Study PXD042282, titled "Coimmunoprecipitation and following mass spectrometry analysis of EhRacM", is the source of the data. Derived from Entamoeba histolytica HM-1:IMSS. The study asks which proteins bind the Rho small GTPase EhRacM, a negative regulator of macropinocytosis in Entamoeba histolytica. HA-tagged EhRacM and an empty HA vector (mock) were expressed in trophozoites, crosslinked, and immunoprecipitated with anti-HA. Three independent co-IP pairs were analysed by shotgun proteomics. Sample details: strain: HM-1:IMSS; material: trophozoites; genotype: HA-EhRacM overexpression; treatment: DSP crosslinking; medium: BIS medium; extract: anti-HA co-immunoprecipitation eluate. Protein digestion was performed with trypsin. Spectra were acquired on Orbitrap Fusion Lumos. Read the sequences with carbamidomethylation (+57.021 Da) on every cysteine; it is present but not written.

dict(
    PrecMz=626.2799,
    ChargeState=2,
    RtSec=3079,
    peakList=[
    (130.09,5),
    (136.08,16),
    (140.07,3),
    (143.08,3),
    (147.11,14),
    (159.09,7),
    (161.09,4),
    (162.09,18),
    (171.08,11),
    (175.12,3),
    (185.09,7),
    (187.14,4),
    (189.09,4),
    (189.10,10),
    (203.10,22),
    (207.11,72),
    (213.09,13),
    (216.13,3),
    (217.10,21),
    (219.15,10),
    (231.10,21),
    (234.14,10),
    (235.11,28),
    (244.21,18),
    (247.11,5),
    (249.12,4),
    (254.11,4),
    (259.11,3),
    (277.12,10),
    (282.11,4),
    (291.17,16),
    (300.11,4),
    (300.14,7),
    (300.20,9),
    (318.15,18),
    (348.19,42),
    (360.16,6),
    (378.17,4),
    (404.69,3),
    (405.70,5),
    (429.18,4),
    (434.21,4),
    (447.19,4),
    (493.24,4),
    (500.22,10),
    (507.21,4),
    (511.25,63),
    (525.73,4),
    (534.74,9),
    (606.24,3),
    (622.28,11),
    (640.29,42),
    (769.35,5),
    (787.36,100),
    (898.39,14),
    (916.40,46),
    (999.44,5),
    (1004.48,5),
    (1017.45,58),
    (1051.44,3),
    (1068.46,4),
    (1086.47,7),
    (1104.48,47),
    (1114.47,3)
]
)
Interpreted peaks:
y1 147.11
y2 234.14
y3 291.17
y4 348.19
y5 511.25
y6 640.29
y7 787.36
y8 916.40
y9 1017.45
y10 1104.48
b2 235.11
y1-NH3 130.09
y2-H2O 216.13
y5-H2O 493.24
y6-H2O 622.28
y7-H2O 769.35
y8-H2O 898.39
y9-H2O 999.44
y9-H2O^2+ 500.22
y10-H2O 1086.47
b2-H2O 217.10
b3-H2O 318.15
b4-H2O 447.19
a2 207.11
internal ST-CO 161.09
internal ST-H2O 171.08
internal ST 189.09
internal TE-CO 203.10
internal TE-H2O 213.09
internal TE 231.10
internal EF-CO 249.12
internal EF-H2O 259.11
internal EF 277.12
internal TEF-H2O 360.16
internal TEF 378.17
internal TEFE 507.21
Y immonium 136.08
Proposed peptides:
#1 FSTEFEYGGSK [99%]
Modifications: none
Calculated monoisotopic mass: 1250.5455 Da
Precursor error: -0.2 ppm
Bond coverage: 10 of 10
Protein match: Uncharacterized protein (EHI_047800, C4M7X1)
Residues: 186-196
Order not fixed by the main ion series: none